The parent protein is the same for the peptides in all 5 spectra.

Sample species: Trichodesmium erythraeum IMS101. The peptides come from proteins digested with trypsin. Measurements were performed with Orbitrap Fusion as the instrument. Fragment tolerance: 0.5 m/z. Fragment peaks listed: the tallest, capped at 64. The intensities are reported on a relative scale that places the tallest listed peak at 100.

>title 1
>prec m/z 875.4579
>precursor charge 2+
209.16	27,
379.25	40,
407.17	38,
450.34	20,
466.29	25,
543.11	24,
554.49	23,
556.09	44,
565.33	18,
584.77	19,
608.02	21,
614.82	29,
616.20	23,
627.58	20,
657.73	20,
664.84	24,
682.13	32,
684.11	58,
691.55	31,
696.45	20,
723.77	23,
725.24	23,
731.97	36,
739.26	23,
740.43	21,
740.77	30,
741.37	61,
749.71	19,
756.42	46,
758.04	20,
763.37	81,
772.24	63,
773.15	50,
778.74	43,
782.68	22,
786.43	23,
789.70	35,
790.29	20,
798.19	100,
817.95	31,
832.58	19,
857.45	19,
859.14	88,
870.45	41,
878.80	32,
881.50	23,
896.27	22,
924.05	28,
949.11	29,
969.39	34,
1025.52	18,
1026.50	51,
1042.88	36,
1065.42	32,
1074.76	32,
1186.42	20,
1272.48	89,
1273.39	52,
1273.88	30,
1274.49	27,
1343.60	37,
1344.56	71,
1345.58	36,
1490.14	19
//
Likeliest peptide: GLVHASC[Carbamidomethyl]GVLPNQELR
Assignment confidence: 0.99
Ion assignments: 407.17 [b(4)] | 450.34 [a(5)] | 565.33 [b(6)] | 725.24 [b(7)] | 731.97 [b(14)^2 or y(13)-H2O^2] | 739.26 [y(6)-NH3] | 740.77 [y(13)^2] | 756.42 [y(6)] | 790.29 [y(14)^2] | 881.50 [b(9)] | 1025.52 [y(9)] | 1272.48 [y(11)] | 1273.39 [y(11) isotope] | 1343.60 [y(12)]

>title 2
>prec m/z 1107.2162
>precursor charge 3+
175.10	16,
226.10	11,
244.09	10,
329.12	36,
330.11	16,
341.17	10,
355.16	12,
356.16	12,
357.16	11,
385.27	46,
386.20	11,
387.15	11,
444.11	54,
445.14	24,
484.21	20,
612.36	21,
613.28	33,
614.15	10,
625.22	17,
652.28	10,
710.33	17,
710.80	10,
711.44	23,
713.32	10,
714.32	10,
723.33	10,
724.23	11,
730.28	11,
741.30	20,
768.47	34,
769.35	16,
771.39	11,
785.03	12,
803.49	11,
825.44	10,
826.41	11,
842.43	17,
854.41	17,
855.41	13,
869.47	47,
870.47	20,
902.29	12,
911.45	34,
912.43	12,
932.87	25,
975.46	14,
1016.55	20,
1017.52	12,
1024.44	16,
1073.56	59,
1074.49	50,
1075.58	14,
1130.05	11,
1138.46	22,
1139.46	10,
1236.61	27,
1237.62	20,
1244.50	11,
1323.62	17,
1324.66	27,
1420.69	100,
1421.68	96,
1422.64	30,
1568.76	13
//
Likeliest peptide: GLPAC[Carbamidomethyl]DPTVLVQEENEFPSYGFTGVQVPIR
Assignment confidence: 0.99
Ion assignments: 175.10 [y(1)] | 356.16 [y(6)^2 or b(7)^2] | 385.27 [y(3)] | 386.20 [y(3) isotope] | 484.21 [y(4)] | 612.36 [y(5)] | 711.44 [y(6)] | 768.47 [y(7)] | 769.35 [y(7) isotope] | 803.49 [b(15)-H2O^2] | 869.47 [y(8)] | 870.47 [y(8) isotope] | 911.45 [b(9)] | 912.43 [b(9) isotope] | 1016.55 [y(9)] | 1017.52 [y(9) isotope] | 1024.44 [b(10)] | 1073.56 [y(10)] | 1074.49 [y(10) isotope] | 1236.61 [y(11)] | 1237.62 [y(11) isotope] | 1323.62 [y(12)] | 1420.69 [y(13)] | 1421.68 [y(13) isotope]

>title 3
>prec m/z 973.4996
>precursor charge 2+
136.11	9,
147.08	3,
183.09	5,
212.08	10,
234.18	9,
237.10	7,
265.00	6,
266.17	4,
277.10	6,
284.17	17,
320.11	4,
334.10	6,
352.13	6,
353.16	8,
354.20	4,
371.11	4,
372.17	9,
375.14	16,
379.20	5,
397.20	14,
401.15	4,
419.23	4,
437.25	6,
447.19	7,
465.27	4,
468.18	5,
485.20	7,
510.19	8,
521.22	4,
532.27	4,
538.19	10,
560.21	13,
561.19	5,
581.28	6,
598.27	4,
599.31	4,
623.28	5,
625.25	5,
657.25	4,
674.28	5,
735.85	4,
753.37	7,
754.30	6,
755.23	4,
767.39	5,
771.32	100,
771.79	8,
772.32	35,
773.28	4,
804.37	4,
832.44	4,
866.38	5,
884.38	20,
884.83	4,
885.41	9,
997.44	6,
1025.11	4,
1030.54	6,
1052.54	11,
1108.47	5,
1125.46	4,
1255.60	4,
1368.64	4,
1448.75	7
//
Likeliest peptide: LSTYLNEQLLPNYYSK
Assignment confidence: 0.99
Ion assignments: 136.11 [immonium Y] | 147.08 [y(1)] | 183.09 [b(2)-H2O] | 234.18 [y(2)] | 284.17 [b(3)-H2O] | 379.20 [y(3)-H2O] | 397.20 [y(3)] | 437.25 [a(4)] | 447.19 [b(4)-H2O] | 465.27 [b(4)] | 560.21 [y(4)] | 561.19 [y(4) isotope] | 657.25 [y(5)-NH3] | 753.37 [y(6)-H2O] | 771.32 [y(6)] | 804.37 [b(7)-NH3] | 866.38 [y(7)-H2O] | 884.38 [y(7)] | 997.44 [y(8)] | 1108.47 [y(9)-NH3] | 1255.60 [b(11)-NH3]

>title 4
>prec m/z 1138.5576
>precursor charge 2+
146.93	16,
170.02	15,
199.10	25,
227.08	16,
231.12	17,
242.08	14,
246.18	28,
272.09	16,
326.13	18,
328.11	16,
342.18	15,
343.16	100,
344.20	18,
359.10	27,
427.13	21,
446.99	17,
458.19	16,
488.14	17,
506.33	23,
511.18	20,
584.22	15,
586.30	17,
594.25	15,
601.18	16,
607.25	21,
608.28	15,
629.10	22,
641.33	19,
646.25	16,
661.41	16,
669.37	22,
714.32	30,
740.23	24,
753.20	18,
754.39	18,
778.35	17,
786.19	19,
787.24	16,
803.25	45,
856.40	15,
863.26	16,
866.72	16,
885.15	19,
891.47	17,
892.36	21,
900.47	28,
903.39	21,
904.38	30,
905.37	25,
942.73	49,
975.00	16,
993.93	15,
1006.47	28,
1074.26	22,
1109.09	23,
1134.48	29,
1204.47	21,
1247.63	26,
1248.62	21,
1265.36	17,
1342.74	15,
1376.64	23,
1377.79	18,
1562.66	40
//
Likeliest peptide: IIDDQEWEIQDNGLTYPVK
Assignment confidence: 0.99
Ion assignments: 146.93 [y(1)] | 199.10 [a(2)] | 227.08 [b(2)] | 246.18 [y(2)] | 326.13 [y(3)-NH3] | 342.18 [b(3)] | 343.16 [y(3)] | 506.33 [y(4)] | 607.25 [y(5)] | 714.32 [b(6)] | 891.47 [y(8)] | 900.47 [b(7)] | 1006.47 [y(9)] | 1134.48 [y(10)] | 1247.63 [y(11)] | 1248.62 [y(11) isotope] | 1376.64 [y(12)] | 1377.79 [y(12) isotope] | 1562.66 [y(13)]

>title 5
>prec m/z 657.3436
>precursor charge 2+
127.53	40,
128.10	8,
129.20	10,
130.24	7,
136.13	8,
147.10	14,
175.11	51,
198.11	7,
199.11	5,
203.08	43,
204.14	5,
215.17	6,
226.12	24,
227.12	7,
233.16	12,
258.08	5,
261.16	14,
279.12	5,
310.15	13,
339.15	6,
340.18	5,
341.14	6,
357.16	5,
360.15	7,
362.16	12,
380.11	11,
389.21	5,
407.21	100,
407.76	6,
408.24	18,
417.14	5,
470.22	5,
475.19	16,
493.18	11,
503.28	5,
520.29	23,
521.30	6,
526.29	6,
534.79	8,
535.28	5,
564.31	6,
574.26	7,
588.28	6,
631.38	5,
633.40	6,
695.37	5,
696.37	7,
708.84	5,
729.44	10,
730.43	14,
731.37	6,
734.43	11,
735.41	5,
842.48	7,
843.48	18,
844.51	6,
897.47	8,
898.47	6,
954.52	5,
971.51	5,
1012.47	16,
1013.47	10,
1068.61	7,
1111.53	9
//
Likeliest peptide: AMVDYTLLPYK
Assignment confidence: 0.99
Ion assignments: 136.13 [immonium Y] | 147.10 [y(1)] | 175.11 [a(2)] | 203.08 [b(2)] | 310.15 [y(2)] | 407.21 [y(3)] | 417.14 [b(4)] | 503.28 [y(4)-NH3] | 520.29 [y(4)] | 521.30 [y(4) isotope] | 633.40 [y(5)] | 734.43 [y(6)] | 735.41 [y(6) isotope] | 897.47 [y(7)] | 898.47 [y(7) isotope] | 1012.47 [y(8)] | 1013.47 [y(8) isotope] | 1111.53 [y(9)]

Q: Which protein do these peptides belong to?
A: Uncharacterized protein (Tery_1093, Q116W5).

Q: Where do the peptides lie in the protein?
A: AMVDYTLLPYK (25-35), IIDDQEWEIQDNGLTYPVK (543-561), LSTYLNEQLLPNYYSK (770-785), GLPACDPTVLVQEENEFPSYGFTGVQVPIR (1104-1133), GLVHASCGVLPNQELR (1210-1225).

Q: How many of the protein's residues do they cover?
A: 7% coverage, from 92 of 1316 residues.